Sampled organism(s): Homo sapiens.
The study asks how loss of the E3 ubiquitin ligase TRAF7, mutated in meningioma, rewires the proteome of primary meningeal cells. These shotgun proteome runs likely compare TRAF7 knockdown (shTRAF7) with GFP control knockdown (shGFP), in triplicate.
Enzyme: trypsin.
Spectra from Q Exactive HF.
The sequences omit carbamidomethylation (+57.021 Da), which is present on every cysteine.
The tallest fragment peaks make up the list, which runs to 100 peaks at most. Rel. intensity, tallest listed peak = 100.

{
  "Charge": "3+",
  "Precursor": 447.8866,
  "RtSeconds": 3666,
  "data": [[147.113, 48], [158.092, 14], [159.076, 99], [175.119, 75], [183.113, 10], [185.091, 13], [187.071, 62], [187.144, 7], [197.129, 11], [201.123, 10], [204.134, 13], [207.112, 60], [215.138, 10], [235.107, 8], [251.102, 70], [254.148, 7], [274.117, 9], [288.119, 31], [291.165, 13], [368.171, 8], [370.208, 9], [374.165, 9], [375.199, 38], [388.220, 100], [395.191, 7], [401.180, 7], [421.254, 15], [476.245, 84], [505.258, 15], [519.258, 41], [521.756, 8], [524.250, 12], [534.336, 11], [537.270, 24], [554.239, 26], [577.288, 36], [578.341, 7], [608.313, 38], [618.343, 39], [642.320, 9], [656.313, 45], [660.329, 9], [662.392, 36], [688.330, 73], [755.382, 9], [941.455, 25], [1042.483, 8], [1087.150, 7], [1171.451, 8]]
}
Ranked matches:
1. GEITGEVHMPSGK, secure
Mods: none; Molecular formula: C56H92N16O20S; Calculated monoisotopic mass: 1340.6395 Da; Taxon: Homo sapiens; Neutral mass: 1340.638 Da; Residues whose order the peaks leave open: G1-E2, G5-E6
Peaks accounted for: 147.113 y1, 159.076 a2, 187.071 b2, 204.134 y2, 288.119 internal TGE, 291.165 y3, 368.171 internal VHM, 370.208 y4-H2O, 388.220 y4, 519.258 y5, 521.756 y10²⁺, 656.313 y6, 755.382 y7, 941.455 y9, 1042.483 y10